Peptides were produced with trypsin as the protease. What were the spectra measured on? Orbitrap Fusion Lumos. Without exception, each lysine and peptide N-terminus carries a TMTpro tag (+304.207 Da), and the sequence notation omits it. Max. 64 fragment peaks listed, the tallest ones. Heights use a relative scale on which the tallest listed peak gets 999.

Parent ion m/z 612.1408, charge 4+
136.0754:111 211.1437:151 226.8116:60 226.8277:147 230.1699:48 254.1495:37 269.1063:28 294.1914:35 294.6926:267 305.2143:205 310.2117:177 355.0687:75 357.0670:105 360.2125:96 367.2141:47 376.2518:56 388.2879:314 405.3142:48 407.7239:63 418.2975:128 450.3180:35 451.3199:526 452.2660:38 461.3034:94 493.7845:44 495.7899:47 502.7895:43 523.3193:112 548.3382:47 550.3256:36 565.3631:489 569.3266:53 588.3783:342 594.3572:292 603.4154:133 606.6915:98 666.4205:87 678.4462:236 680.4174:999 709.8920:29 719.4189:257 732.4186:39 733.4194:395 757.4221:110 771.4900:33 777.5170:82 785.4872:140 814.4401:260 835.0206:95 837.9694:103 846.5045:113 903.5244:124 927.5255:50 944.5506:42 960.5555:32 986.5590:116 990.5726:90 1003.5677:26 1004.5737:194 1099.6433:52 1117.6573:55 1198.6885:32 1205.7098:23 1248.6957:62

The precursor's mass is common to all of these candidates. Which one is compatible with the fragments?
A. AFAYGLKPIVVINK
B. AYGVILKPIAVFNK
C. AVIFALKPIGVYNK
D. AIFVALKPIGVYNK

It is A, AFAYGLKPIVVINK.

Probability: 0.99
Fragment ions: 680.4174 b7(2+); 451.3199 y1; 565.3631 y2; 594.3572 b3; 814.4401 b5; 678.4462 y3; 305.2143 intact tag; 310.2117 int. PIV; 211.1437 int. PI; 785.4872 b9(2+); 603.4154 int. GLK; 523.3193 b2; 136.0754 Imm-Y; 757.4221 b4; 835.0206 b10(2+); 777.5170 y4; 376.2518 b1; 927.5255 b6; 548.3382 y2-NH3
Apparently also in the isolation window: LWEIGTIMHK, 3+, precursor 612.69. Ions: 588.3783 y2; 719.4189 y3; 733.4194 b3; 846.5045 b4; 903.5244 b5; 990.5726 y6; 1004.5737 b6; 1117.6573 b7; 1248.6957 b8